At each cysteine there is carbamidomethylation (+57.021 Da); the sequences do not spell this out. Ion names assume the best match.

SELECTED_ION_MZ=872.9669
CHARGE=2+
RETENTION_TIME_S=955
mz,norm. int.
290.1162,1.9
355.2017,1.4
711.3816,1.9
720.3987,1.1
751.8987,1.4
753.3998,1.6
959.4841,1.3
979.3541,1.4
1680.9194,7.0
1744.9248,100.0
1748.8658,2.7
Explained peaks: 751.8987: y14++ | 1744.9248: parent
Best candidate: LENPEKPFVVIM[Oxidation]GGAK
Match confidence: tentative, 60%
Close rivals: none of these (tentative, 40%)

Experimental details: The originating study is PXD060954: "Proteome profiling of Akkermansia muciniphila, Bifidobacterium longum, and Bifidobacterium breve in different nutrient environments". The specimen is from Akkermansia muciniphila ATCC BAA-835. Sample conditions: strain: ATCC BAA-835; treatment: monoculture; medium: BHI base medium; material: cell pellet; time: 24 h. The peptides come from proteins digested with trypsin. The mass spectrometer used for acquisition was timsTOF Pro.